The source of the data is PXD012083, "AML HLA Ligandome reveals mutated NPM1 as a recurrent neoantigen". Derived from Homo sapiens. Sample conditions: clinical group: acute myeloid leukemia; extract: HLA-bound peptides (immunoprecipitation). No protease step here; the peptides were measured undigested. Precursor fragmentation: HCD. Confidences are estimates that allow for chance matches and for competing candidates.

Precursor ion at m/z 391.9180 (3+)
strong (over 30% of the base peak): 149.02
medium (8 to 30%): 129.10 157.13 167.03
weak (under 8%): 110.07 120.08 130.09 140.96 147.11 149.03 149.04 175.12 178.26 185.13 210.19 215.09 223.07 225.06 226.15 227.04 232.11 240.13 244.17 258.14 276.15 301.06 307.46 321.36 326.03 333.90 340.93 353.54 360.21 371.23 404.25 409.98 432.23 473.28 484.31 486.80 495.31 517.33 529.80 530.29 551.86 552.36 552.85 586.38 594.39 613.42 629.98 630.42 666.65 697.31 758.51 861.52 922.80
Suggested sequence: ALCKKIIKEK (firm, 99%)
PTMs: none; Formula: C53H100N14O13S; Share of listed intensity explained: 32%; Protein: Threonine--tRNA ligase 1, cytoplasmic (TARS1, P26639); Location: 204-213; Neutral mass: 1172.732 Da; Residues the ladder does not order: C3-K4
Ions assigned: y_1-H2O at 129.10, y_1-NH3 at 130.09, y_1 at 147.11, a_2 at 157.13, b_2 at 185.13, y_2-H2O at 258.14, y_2 at 276.15, int. CKK at 360.21, int. IKE at 371.23, y_3 at 404.25, int. IIKE at 484.31, y_8-NH3²⁺ at 486.80, y_8²⁺ at 495.31, y_4 at 517.33, y_9²⁺ at 551.86, y_5 at 630.42, y_6 at 758.51